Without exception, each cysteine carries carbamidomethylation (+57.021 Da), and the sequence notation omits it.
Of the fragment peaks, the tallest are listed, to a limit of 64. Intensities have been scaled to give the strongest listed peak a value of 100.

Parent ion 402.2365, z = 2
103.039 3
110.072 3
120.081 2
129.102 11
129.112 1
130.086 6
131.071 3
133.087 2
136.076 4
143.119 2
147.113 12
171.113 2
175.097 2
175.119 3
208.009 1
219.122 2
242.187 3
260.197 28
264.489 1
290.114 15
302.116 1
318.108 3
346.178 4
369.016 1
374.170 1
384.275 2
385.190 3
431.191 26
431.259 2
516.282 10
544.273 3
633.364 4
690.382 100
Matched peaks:
ion	m/z
y1 +K	147.11
y2 +L	260.20
y5 +D[-18.0106]YI	633.36
y6 +G	690.38
b2 +IG	171.11
b4 +D[-18.0106]Y	431.19
b5 +I	544.27
y1-H2O	129.10
y1-NH3	130.09
y2-H2O	242.19
a2	143.12
a5	516.28
int. GD[-18.0106]Y	318.11
int. D[-18.0106]YI	374.17
imm. Y	136.08
Peptide: IGD[-18.0106]YILK
Match probability: 0.85
Not ruled out: another sequence or form (0.15)
PTMs: dehydration on D3
Precursor mass error: -0.6 ppm
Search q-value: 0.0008
Protein: Cytochrome b-c1 complex subunit 7, mitochondrial (QCR7, P00128)
Observed mass: 802.458 Da

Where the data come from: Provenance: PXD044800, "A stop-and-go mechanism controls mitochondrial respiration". This one is from Saccharomyces cerevisiae. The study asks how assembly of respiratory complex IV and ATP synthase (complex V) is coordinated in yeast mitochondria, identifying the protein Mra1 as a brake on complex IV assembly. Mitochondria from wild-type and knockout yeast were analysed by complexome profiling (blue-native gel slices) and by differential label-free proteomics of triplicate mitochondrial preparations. Recorded for this sample: material: mitochondria. Protein cleavage by trypsin. Note that the instrument was Orbitrap Exploris 480.